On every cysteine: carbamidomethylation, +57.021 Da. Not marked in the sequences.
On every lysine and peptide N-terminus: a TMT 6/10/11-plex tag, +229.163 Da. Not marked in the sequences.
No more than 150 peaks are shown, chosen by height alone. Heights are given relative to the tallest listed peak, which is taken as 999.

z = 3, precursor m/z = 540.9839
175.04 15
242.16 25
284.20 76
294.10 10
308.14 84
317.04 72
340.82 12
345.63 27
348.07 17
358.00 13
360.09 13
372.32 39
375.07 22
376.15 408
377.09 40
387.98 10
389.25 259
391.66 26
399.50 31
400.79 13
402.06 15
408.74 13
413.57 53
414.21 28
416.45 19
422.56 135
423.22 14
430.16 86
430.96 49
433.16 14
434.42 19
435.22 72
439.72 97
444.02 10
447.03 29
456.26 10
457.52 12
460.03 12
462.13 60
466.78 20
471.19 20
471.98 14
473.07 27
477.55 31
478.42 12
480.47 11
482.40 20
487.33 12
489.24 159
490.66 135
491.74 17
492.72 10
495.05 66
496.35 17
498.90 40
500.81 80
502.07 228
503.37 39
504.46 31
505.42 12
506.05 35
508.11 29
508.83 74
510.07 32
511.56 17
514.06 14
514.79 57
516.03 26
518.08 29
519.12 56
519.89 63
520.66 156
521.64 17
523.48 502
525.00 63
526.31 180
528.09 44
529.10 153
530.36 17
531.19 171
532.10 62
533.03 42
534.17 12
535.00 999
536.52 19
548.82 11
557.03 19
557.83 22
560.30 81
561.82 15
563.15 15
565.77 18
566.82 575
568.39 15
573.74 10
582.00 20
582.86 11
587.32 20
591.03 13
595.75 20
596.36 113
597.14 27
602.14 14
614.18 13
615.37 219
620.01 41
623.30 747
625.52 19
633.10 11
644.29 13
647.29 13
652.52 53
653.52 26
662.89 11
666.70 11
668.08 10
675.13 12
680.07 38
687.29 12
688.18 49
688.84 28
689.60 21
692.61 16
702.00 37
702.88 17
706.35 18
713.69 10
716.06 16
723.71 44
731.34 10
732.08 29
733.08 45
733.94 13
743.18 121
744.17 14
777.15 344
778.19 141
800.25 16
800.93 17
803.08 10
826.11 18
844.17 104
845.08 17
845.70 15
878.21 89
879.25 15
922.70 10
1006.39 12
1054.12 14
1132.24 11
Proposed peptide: NSALQTPLHIAAR
Probability: 99%
Theoretical neutral mass: 1619.9310 Da
Cleavages seen: 10 of 12
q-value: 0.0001
Taxon: Mus musculus
Precursor neutral mass: 1619.930 Da
Assignments: 308.14 b4++, 317.04 y3, 389.25 y7++, 422.56 b6++, 430.16 y4, 439.72 y8++, 502.07 b3, 535.00 precursor-H2O+++, 560.30 y10++, 595.75 y11++, 596.36 b9++, 615.37 b4, 680.07 y6, 688.18 b11++, 723.71 b12++, 743.18 b5, 744.17 b5 isotope, 777.15 y7, 778.19 y7 isotope, 844.17 b6, 845.08 b6 isotope, 878.21 y8, 879.25 y8 isotope

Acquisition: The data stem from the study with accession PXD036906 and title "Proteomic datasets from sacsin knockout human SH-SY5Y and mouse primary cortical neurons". Species of origin: Mus musculus. Proteolytic enzyme: trypsin. Precursor fragmentation: CID. Fragment m/z values are accurate only to about 0.5.